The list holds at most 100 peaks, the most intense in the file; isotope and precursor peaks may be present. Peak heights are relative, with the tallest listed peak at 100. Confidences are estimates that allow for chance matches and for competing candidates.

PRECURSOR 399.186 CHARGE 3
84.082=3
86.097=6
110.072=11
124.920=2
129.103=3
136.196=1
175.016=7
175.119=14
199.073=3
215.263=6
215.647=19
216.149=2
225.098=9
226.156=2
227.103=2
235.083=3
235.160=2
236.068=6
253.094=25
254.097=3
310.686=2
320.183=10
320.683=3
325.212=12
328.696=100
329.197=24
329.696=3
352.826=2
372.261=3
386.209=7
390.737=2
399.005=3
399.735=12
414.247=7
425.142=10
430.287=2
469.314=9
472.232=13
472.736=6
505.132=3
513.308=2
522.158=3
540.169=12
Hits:
#1 DHGDDPEVRR - 99%
Modified residues: none; Formula: C47H74N18O19; Backbone bonds with an ion: 5 of 9; Protein match: Enolase-phosphatase E1 (mtnC, Q0RQV6); Position in protein: 43-52; Organism: Frankia alni; Precursor neutral mass: 1194.536 Da
Peaks accounted for: y5^2 = 328.696 | b2 = 253.094 | y5^2 iso1 = 329.197 | y3^2 = 215.647 | y1 = 175.119 | y8^2 = 472.232 | b5 = 540.169 | Imm-H = 110.072 | b4 = 425.142 | y5-NH3^2 = 320.183 | a2 = 225.098 | y6^2 = 386.209 | y8^2 iso1 = 472.736 | b5-H2O = 522.158 | y5^2 iso2 = 329.696 | y5-NH3^2 iso1 = 320.683 | b2-H2O = 235.083 | b2 iso1 = 254.097 | y3 = 430.287 | y3^2 iso1 = 216.149 | int(PE) = 227.103

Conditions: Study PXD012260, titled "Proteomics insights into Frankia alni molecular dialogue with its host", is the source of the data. In terms of species, the sample is from Frankia alni ACN14a. Digested with trypsin. For these measurements the instrument was Q Exactive.